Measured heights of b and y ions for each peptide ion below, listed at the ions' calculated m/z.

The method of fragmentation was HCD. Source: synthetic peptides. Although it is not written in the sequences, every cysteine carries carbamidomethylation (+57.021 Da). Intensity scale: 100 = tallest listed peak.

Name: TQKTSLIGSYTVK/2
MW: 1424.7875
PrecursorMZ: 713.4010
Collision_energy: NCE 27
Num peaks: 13
147.113 12 y_1
230.114 75 b_2
358.208 25 b_3
459.256 25 b_4
598.848 88 y_11(2+)
654.346 62 y_6
659.372 25 b_6
767.430 38 y_7
772.456 12 b_7
880.514 12 y_8
967.546 62 y_9
1068.594 100 y_10
1196.688 50 y_11

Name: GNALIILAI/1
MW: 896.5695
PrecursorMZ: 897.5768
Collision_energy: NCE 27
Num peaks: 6
243.109 10 b_3
356.193 52 b_4
469.277 100 b_5
582.361 75 b_6
695.445 25 b_7
766.482 25 b_8

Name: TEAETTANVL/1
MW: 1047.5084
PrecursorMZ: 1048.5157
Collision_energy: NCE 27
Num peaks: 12
231.098 4 b_2
302.135 9 b_3
345.213 2 y_3
416.250 1 y_4
431.177 10 b_4
517.298 5 y_5
532.225 11 b_5
618.346 6 y_6
633.273 13 b_6
704.310 17 b_7
818.353 26 b_8
917.421 100 b_9

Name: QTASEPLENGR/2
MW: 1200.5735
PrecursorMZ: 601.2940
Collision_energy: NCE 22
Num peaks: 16
230.114 14 b_2
232.140 2 y_2
301.151 5 b_3
343.185 12 y_6(2+)
346.183 9 y_3
388.183 4 b_4
451.222 2 y_8(2+)
475.226 7 y_4
486.741 4 y_9(2+)
517.225 9 b_5
588.310 4 y_5
685.363 100 y_6
814.405 11 y_7
901.437 18 y_8
972.474 23 y_9
1073.522 4 y_10

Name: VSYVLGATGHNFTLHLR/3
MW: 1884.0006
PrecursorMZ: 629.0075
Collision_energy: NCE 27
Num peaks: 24
175.119 3 y_1
187.108 12 b_2
288.203 2 y_2
350.171 19 b_3
425.262 5 y_3
449.239 9 b_4
519.286 5 y_8(2+)
538.346 2 y_4
547.796 4 y_9(2+)
562.324 2 b_5
598.320 10 y_10(2+)
633.839 9 y_11(2+)
639.394 4 y_5
662.349 88 y_12(2+)
718.891 100 y_13(2+)
768.426 41 y_14(2+)
786.462 3 y_6
849.957 41 y_15(2+)
893.473 35 y_16(2+)
900.505 7 y_7
1037.564 2 y_8
1094.585 4 y_9
1195.633 2 y_10
1323.692 2 y_12

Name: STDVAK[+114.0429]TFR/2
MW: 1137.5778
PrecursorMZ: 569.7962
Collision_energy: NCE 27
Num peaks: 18
175.119 10 y_1
189.087 13 b_2
304.114 42 b_3
322.187 8 y_2
368.709 6 y_5(2+)
403.182 14 b_4
418.243 7 y_6(2+)
423.235 21 y_3
474.219 6 b_5
475.756 13 y_7(2+)
526.280 11 y_8(2+)
665.373 38 y_4
716.357 7 b_6
736.410 100 y_5
817.405 3 b_7
835.478 29 y_6
950.505 50 y_7
964.473 2 b_8

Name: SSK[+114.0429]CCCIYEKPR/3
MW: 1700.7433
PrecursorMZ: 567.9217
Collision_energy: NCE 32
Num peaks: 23
175.071 9 b_2
175.119 6 y_1
272.172 22 y_2
346.690 16 y_5(2+)
369.139 2 b_5(2+)
400.267 27 y_3
403.232 4 y_6(2+)
417.209 9 b_3
449.154 3 b_6(2+)
483.247 5 y_7(2+)
529.309 42 y_4
563.263 17 y_8(2+)
577.240 3 b_4
643.278 66 y_9(2+)
692.373 100 y_5
737.271 3 b_5
764.347 27 y_10(2+)
805.457 21 y_6
807.863 5 y_11(2+)
897.301 7 b_6
965.487 14 y_7
1125.518 7 y_8
1285.549 6 y_9

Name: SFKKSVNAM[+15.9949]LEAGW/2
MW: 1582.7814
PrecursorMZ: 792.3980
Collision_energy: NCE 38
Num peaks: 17
205.097 95 y_1
235.108 21 b_2
262.119 100 y_2
333.156 8 y_3
363.203 5 b_3
396.224 1 b_7(2+)
431.743 6 b_8(2+)
462.198 1 y_4
491.298 10 b_4
505.260 10 b_9(2+)
561.802 2 b_10(2+)
578.330 11 b_5
626.324 2 b_11(2+)
677.398 9 b_6
791.441 5 b_7
862.478 9 b_8
1009.514 5 b_9

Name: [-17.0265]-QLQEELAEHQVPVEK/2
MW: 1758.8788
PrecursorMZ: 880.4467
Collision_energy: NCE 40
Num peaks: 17
147.113 31 y_1
225.123 26 b_2
276.155 45 y_2
353.182 100 b_3
375.224 17 y_3
418.735 4 y_7(2+)
472.277 60 y_4
482.225 44 b_4
571.345 13 y_5
611.267 39 b_5
724.351 18 b_6
795.388 10 b_7
807.394 6 b_14(2+)
836.462 8 y_7
1036.542 5 y_9
1061.490 18 b_9
1189.548 25 b_10

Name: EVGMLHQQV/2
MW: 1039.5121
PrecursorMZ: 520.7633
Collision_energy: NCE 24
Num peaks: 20
118.086 14 y_1
229.118 33 b_2
246.145 4 y_2
286.140 5 b_3
374.203 5 y_3
378.197 2 y_6(2+)
398.195 25 b_7(2+)
406.708 19 y_7(2+)
417.180 3 b_4
456.242 7 y_8(2+)
462.224 9 b_8(2+)
511.262 20 y_4
530.264 1 b_5
624.346 44 y_5
667.323 3 b_6
755.387 7 y_6
795.382 17 b_7
812.408 100 y_7
911.477 3 y_8
923.440 4 b_8

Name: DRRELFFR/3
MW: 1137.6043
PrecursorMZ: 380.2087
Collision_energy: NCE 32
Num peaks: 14
175.119 40 y_1
214.622 18 b_3(2+)
235.132 7 y_3(2+)
272.135 5 b_2
279.143 21 b_4(2+)
322.187 71 y_2
335.685 12 b_5(2+)
409.219 27 b_6(2+)
434.245 18 y_6(2+)
469.256 100 y_3
482.754 14 b_7(2+)
582.340 28 y_4
711.382 10 y_5
817.432 2 b_6

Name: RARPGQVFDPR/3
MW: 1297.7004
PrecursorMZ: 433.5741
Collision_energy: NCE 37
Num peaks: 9
175.119 45 y_1
269.664 2 b_5(2+)
272.172 100 y_2
333.693 5 b_6(2+)
383.228 4 b_7(2+)
384.247 1 b_3
456.762 7 b_8(2+)
514.275 46 b_9(2+)
538.321 4 b_5

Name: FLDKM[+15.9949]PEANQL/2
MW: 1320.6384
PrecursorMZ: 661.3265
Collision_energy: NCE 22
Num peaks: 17
260.160 20 y_2
261.160 26 b_2
374.203 14 y_3
376.187 6 b_3
445.241 9 y_4
504.282 9 b_4
531.250 3 y_9(2+)
531.750 11 b_9(2+)
595.779 100 b_10(2+)
651.317 31 b_5
671.336 29 y_6
818.371 6 y_7
877.412 20 b_7
946.466 6 y_8
948.450 29 b_8
1061.493 37 y_9
1062.492 40 b_9

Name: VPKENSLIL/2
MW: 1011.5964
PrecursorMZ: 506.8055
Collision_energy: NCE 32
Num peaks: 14
132.102 29 y_1
197.128 5 b_2
245.186 23 y_2
325.223 2 b_3
328.174 3 b_6(2+)
384.716 7 b_7(2+)
454.266 2 b_4
457.271 2 y_8(2+)
568.309 3 b_5
655.341 22 b_6
768.425 100 b_7
816.483 4 y_7
881.509 17 b_8
913.535 9 y_8